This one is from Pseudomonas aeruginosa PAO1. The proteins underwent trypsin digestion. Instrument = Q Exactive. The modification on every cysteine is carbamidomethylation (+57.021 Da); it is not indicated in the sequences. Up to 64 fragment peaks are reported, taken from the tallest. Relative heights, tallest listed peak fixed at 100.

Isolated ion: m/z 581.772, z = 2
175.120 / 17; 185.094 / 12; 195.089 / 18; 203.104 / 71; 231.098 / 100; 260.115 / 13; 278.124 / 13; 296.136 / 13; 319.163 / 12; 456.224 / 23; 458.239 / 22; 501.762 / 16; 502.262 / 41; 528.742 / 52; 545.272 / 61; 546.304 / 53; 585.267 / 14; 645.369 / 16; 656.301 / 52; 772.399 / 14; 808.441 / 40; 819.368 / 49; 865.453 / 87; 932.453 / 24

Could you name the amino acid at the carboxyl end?
Lysine, i.e. K.

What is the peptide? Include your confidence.
1. TEIYAEHGDK | secure, 99%

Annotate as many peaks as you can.
195.089 internal-HG; 203.104 a2; 231.098 b2; 319.163 y3; 456.224 y4; 585.267 y5; 656.301 y6; 819.368 y7; 932.453 y8
Looks chimeric with: ASHGYVGTVNR, charge 2, m/z 580.79; its peaks: 175.120 y1; 296.136 b3; 546.304 y5; 645.369 y6; 808.441 y7; 865.453 y8